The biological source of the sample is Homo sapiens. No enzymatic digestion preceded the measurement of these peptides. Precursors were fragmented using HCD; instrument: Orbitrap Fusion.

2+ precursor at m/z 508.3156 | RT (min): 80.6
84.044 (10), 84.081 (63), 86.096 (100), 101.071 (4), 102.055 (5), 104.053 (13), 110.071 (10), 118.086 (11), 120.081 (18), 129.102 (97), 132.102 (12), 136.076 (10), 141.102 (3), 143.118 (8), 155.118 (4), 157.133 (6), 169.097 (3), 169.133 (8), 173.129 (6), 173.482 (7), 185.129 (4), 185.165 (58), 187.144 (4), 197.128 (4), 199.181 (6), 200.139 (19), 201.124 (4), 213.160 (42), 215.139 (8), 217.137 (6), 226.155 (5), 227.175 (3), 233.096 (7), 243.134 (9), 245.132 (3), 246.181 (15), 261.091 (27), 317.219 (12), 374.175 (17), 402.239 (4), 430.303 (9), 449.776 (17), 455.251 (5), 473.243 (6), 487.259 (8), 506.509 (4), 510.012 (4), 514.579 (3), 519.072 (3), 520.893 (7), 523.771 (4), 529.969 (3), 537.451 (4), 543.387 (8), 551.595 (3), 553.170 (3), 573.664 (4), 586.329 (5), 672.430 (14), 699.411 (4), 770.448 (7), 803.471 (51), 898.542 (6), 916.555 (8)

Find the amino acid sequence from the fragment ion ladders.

From precursor m/z 508.3156 and charge 2+, the neutral mass comes to 1014.617 Da.

Beginning at water plus a proton (19.018), read the y ions from the C-terminus:
y1 118.086: +99.068 = V
y2 246.181: +128.095 = K
y3 317.219: +71.038 = A
y4 430.303: +113.084 = L/I
y5 543.387: +113.084 = L/I
y6 672.430: +129.043 = E
y7 803.471: +131.041 = M
y8 916.555: +113.084 = L/I
From the last y ion to the intact peptide (MH+): 99.07 = V

With a proton (1.007) as the starting point, the b ladder from the N-terminus reads:
b2 213.160: +212.153 = tentatively L/I + V, order unknown
b4 473.243: +260.083 = tentatively E + M, order unknown
b5 586.329: +113.086 = L/I
b6 699.411: +113.082 = L/I
b7 770.448: +71.037 = A
b8 898.542: +128.094 = K
(MH+ - H2O) less the final b ion: 99.07 = V

The sequence assigned to this spectrum is VLMEIIAKV, and its computed mass is 1014.615 Da. The steps do not tell L from I, so the letters chosen there are not shown by the ladders.

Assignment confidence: confident, 99%
Explained peaks: 118.086 [y1]; 246.181 [y2]; 317.219 [y3]; 430.303 [y4]; 543.387 [y5]; 672.430 [y6]; 803.471 [y7]; 402.239 [y7++]; 916.555 [y8]; 213.160 [b2]; 473.243 [b4]; 586.329 [b5]; 699.411 [b6]; 770.448 [b7]; 898.542 [b8]; 449.776 [b8++]; 185.165 [a2]; 157.133 [internal-IA-CO]; 185.129 [internal-IA]; 199.181 [internal-II-CO]; 200.139 [internal-AK]; 215.139 [internal-EI-CO]; 217.137 [internal-LM-CO]; 227.175 [internal-II]; 233.096 [internal-ME-CO]; 243.134 [internal-EI]; 245.132 [internal-LM]; 261.091 [internal-ME]; 374.175 [internal-LME]; 487.259 [internal-LMEI]; 84.044 [imm E-H2O]; 84.081 [imm K-NH3]; 86.096 [imm L/I]; 102.055 [imm E]; 104.053 [imm M]